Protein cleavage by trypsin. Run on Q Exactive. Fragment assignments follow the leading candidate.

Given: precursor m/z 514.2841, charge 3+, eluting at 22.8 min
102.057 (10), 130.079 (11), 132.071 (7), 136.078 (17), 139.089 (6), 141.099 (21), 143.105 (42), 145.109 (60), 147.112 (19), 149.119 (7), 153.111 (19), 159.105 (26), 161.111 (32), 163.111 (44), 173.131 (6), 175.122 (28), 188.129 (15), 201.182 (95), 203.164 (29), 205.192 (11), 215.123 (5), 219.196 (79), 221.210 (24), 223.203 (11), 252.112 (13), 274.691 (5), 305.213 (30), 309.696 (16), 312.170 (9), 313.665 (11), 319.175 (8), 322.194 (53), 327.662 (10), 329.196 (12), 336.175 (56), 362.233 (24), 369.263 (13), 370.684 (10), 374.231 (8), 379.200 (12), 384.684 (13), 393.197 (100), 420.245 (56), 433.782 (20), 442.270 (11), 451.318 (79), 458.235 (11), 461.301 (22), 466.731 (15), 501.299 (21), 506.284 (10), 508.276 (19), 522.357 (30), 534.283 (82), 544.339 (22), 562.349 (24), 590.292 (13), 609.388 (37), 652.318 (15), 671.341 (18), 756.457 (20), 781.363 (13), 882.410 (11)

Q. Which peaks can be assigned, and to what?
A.
451.318  y(1)
522.357  y(2)
609.388  y(3)
756.457  y(4)
420.245  b(1)
534.283  b(2)
671.341  b(3)
336.175  b(3)(2+)
393.197  b(4)(2+)
466.731  b(5)(2+)
327.662  b(3)-NH3(2+)
384.684  b(4)-NH3(2+)
506.284  a(2)
508.276  precursor-H2O(3+)
305.213  intact tag

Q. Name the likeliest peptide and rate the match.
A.
* [iTRAQ8plex]-DNHNFSAK[iTRAQ8plex] (confident)